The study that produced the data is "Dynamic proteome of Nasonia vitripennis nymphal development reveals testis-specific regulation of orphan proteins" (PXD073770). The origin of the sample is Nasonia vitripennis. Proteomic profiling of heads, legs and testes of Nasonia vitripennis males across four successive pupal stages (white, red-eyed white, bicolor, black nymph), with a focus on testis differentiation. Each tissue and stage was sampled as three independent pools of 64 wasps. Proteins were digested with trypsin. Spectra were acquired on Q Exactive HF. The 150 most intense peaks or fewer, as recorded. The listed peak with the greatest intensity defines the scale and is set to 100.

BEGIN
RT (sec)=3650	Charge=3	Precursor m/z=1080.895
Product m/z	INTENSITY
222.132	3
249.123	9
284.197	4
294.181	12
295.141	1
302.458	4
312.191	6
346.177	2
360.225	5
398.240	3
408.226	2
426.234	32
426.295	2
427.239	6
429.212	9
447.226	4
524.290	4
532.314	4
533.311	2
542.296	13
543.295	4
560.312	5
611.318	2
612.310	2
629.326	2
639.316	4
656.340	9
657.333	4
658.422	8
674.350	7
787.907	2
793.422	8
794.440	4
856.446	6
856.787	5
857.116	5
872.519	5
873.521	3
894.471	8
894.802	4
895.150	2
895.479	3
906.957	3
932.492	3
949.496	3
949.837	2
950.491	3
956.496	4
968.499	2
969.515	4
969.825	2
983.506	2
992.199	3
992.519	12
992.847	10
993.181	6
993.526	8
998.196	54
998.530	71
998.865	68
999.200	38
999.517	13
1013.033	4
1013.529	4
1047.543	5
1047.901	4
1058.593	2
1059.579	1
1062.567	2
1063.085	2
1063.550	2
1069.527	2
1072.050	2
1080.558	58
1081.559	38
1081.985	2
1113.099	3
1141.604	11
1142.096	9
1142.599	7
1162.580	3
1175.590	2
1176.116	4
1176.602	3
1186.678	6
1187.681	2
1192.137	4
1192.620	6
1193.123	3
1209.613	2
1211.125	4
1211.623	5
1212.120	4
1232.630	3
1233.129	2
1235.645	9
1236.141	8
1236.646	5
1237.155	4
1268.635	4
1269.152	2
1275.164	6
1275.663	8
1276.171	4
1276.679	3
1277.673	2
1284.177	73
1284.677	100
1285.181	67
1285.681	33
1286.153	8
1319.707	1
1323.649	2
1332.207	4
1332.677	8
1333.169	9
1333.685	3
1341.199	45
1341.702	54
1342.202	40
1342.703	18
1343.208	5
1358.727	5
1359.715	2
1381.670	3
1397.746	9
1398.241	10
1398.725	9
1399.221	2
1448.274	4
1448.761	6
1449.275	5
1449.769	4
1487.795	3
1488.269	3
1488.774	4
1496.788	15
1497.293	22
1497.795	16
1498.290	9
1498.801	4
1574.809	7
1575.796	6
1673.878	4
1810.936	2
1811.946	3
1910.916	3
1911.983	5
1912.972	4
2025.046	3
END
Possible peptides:
#1 TFPTINPSTGTVITHVSEGDKADVDKAVAAAK (99%)
Modifications: none; Elemental formula: C141H230N38O49; Calculated monoisotopic mass: 3239.6674 Da; Explained intensity: 73%; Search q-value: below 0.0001; Stretches of unproven order: T1-F2, G19-D20, A22-D23, V24-D25, K26-V28, A29-K32
Peak assignments:
y26^2+ isotope 1284.677
y26^2+ 1284.177
y30^3+ isotope 998.530
y30^3+ 2nd isotope 998.865
y26^2+ 2nd isotope 1285.181
y30^3+ 998.196
y27^2+ isotope 1341.702
y27^2+ 1341.199
y27^2+ 2nd isotope 1342.202
y30^3+ 3rd isotope 999.200
y26^2+ 3rd isotope 1285.681
int PTIN 426.234
y30^2+ isotope 1497.293
y27^2+ 3rd isotope 1342.703
y30^2+ 2nd isotope 1497.795
y30^2+ 1496.788
b5-18 542.296
int PTI-18 294.181
y23^2+ 1141.604
y28^2+ isotope 1398.241
b4-18 429.212
y30^2+ 3rd isotope 1498.290
y28^2+ 1397.746
b2 249.123
y23^2+ isotope 1142.096
b6-18 656.340
y25^2+ 1235.645
y27-17^2+ isotope 1333.169
y26-18^2+ isotope 1275.663
y27-17^2+ 1332.677
y7 658.422
y25^2+ isotope 1236.141
b6 674.350
y16 1574.809
y23^2+ 2nd isotope 1142.599
y12 1186.678
int PTI 312.191
int PTIN isotope 427.239
y26-18^2+ 1275.164
y14 1358.727
y19 1911.983
y9 872.519
y4 360.225
y25^2+ 2nd isotope 1236.646
b5 560.312
y20^2+ isotope 1013.529
y30-17^2+ isotope 1488.774
y29^2+ 1448.274
y26-18^2+ 2nd isotope 1276.171
y24^2+ 1192.137
y19^2+ 956.496
b6-17 657.333
y17 1673.878
y20^2+ 1013.033
y27-18^2+ 1332.207
a5 532.314
y25^2+ 3rd isotope 1237.155
y19 isotope 1912.972
b4 447.226
b5-18 isotope 543.295
y30-17^2+ 1488.269
y22^2+ 1113.099
y9 isotope 873.521
y20 2025.046
y15 1487.795
y26-18^2+ 3rd isotope 1276.679
y12 isotope 1187.681
y21^2+ 1062.567
y11 1058.593
b3 346.177
y16^2+ 787.907
y18 1810.936